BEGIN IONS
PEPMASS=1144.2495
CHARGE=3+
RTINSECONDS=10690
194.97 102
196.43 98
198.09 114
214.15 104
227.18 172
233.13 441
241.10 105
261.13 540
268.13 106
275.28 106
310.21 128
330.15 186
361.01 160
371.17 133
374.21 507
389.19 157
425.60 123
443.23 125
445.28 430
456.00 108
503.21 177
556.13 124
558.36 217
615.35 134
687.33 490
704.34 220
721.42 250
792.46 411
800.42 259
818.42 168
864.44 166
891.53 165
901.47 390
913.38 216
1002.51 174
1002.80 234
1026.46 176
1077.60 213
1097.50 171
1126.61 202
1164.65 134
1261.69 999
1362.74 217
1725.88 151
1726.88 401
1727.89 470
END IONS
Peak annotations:
m/z 227.18: b2
m/z 310.21: b3-CH4SO
m/z 371.17: int(PSW)
m/z 374.21: b3
m/z 389.19: int(M(ox)IQ)
m/z 445.28: y5
m/z 558.36: y6
m/z 615.35: b5
m/z 704.34: int(PSWVAY)
m/z 721.42: y7
m/z 792.46: y8
m/z 891.53: y9
m/z 1077.60: y10
m/z 1164.65: y11
m/z 1261.69: y12
m/z 1362.74: y13
Best hit: ILM(ox)IQPNYHSGGAEIAGNWTPSWVAYIGGALK
Assignment confidence: strong
Modifications: oxidation on M3
Chemical formula: C158H236N40O44S
Monoisotopic mass: 3429.7180 Da
Backbone bonds with an ion: 12 of 31
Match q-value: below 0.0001
From protein: Magnesium-protoporphyrin IX monomethyl ester oxidative cyclase, 66 kDa subunit (bchE, H2VFK1)
Species: Chlorobaculum tepidum
Neutral mass: 3429.727 Da

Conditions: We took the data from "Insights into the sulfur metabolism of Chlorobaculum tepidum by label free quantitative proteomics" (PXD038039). Sampled organism(s): Chlorobaculum tepidum TLS. Sample details: material: whole cell lysate; time: 40 hours post incubation. Protein cleavage by trypsin. Fragmentation: HCD.